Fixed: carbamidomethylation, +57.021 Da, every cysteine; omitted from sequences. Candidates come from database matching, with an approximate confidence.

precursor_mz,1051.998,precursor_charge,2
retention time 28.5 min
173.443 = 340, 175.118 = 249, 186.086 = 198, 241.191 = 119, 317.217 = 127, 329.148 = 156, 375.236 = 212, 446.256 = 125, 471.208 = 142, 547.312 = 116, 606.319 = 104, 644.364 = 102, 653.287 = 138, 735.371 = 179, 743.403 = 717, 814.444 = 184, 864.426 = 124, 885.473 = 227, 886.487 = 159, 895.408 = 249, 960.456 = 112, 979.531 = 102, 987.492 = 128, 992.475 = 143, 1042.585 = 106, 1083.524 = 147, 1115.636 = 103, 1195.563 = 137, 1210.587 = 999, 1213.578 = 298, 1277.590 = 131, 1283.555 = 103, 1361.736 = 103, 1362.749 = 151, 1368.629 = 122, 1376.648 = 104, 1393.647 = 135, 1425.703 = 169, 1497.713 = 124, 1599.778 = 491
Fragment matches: y3 +AVK at 317.217, y4 +E at 446.256, y5 +T at 547.312, y12 at 1368.629, b5 at 606.319, b6 +E at 735.371, b7 +E at 864.426, b8 +Q at 992.475, b12 at 1393.647, b11-NH3 2+ at 653.287, a2 at 241.191
Proposed peptide: [+42.0106]-LLEAHEEQNSEAYTEAVK
Conf.: unlikely, 35%
Other possibilities: anything else - likely, 65%

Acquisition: The sample originates from Mus musculus. Sample details: material: cerebral cortex; treatment: naive (no nerve injury); fraction: 5. Digestion protease: trypsin. How were the spectra acquired? On Orbitrap Fusion, using HCD.